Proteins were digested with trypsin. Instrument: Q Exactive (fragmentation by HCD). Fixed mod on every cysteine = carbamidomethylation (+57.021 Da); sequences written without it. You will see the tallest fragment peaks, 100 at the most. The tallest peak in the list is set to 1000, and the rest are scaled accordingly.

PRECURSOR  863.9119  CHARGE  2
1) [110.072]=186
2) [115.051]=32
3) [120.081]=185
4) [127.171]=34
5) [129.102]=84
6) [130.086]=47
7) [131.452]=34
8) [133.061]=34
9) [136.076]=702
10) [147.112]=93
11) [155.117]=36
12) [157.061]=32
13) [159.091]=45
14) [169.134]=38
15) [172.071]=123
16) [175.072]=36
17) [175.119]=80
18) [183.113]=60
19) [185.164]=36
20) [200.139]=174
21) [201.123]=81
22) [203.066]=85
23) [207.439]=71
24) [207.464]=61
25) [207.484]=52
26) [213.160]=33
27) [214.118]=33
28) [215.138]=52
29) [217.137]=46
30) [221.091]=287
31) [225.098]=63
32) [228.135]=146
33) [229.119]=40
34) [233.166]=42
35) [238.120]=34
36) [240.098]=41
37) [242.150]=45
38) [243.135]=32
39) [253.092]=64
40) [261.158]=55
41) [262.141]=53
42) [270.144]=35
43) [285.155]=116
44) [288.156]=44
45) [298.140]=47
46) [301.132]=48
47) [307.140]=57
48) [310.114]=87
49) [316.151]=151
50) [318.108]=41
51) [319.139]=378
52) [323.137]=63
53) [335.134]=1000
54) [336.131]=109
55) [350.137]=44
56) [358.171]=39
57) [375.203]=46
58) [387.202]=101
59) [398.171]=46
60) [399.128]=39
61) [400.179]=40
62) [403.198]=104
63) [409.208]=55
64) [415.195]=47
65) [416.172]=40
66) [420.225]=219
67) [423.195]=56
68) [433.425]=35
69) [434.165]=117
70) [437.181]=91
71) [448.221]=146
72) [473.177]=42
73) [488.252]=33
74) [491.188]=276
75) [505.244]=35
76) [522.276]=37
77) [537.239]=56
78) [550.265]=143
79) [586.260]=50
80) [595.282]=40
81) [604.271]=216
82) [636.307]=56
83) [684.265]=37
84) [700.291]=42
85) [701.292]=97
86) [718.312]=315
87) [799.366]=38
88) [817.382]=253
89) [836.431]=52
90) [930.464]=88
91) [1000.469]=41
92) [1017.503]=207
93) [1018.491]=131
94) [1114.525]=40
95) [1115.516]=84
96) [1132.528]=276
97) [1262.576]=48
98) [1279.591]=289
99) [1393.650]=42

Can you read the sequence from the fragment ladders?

Precursor at m/z 863.9119 and 2+, hence neutral mass 1725.809 Da.

y fragments, read from the C-terminus, starting with one water and one proton (19.018):
y2 319.139: +300.121 = possibly H + Y, or N + W
y3 434.165: +115.026 = D
y4 491.188: +57.023 = G
y5 604.271: +113.083 = L/I
y6 718.312: +114.041 = N
y7 817.382: +99.070 = V
y8 930.464: +113.082 = L/I
y9 1017.503: +87.039 = S
y10 1132.528: +115.025 = D
y11 1279.591: +147.063 = F
From: last y ion; to: whole peptide (MH+); difference: 447.23 = residues not identified by this step

b series from the N-terminal end, starting value H+ (1.007):
b2 221.091: +220.084 = possibly G + Y
b3 335.134: +114.043 = N
b4 448.221: +113.087 = L/I
b5 595.282: +147.061 = F

The steps fix (220.084 Da)NLFDSLVNLGD(300.121 Da), where a mass stands for residues that they leave open. I and L are not distinguished.

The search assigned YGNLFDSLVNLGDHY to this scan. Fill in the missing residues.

Gap 220.084 -> YG (220.085)
Gap 300.121 -> HY (300.122)
Whole peptide: calculated 1725.800 Da, measured 1725.809.

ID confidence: near certain, 99%
Labelled peaks: 335.13 (b3); 136.08 (imm. Y); 319.14 (y2); 718.31 (y6); 1279.59 (y11); 221.09 (b2); 491.19 (y4); 1132.53 (y10); 817.38 (y7); 420.23 (a4); 604.27 (y5); 1017.50 (y9); 110.07 (imm. H); 120.08 (imm. F); 200.14 (int(NL-CO)); 316.15 (int(DSL)); 448.22 (b4); 228.14 (int(NL)); 172.07 (int(GN)); 434.17 (y3); 285.16 (int(GNL)); 701.29 (y6-NH3); 930.46 (y8); 310.11 (int(GDH)); 203.07 (int(DS)); 201.12 (int(SL)); 253.09 (int(DH)); 225.10 (int(DH-CO)); 183.11 (int(SL-H2O)); 307.14 (a3); 423.20 (int(LGDH)); 261.16 (int(LF)); 586.26 (y5-H2O); 1262.58 (y11-NH3); 298.14 (int(DSL-H2O)); 375.20 (int(NLF)); 473.18 (y4-H2O); 233.17 (int(LF-CO)); 1000.47 (y9-NH3); 318.11 (b3-NH3); 595.28 (b5); 400.18 (int(NLGD)); 799.37 (y7-H2O); 185.16 (int(LV-CO)); 175.07 (int(DS-CO)); 213.16 (int(LV)); 214.12 (int(VN))